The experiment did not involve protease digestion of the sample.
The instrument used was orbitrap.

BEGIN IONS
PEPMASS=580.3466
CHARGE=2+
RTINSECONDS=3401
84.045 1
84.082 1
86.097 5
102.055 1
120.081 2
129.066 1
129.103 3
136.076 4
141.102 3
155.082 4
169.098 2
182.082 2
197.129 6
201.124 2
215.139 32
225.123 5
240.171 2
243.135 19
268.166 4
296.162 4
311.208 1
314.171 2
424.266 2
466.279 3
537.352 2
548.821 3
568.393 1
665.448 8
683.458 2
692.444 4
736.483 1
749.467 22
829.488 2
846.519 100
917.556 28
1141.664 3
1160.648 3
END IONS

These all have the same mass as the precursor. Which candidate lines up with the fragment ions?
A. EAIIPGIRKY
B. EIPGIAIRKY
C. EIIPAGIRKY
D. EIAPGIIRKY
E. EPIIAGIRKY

D, that is, EIAPGIIRKY. The b and y ions that match come to 4 for A, 4 for B, 4 for C, 8 for D and 2 for E.

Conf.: confident, 99%
What each peak is:
m/z 84.045: imm E-H2O
m/z 84.082: imm K-NH3
m/z 86.097: imm L/I
m/z 102.055: a(1)
m/z 136.076: imm Y
m/z 141.102: int AP-CO
m/z 155.082: int PG
m/z 169.098: int AP
m/z 182.082: y(1)
m/z 215.139: a(2)
m/z 225.123: b(2)-H2O
m/z 243.135: b(2)
m/z 268.166: int PGI
m/z 296.162: b(3)-H2O
m/z 314.171: b(3)
m/z 466.279: y(3)
m/z 537.352: int PGIIR
m/z 665.448: int PGIIRK
m/z 692.444: y(5)
m/z 749.467: y(6)
m/z 829.488: y(7)-NH3
m/z 846.519: y(7)
m/z 917.556: y(8)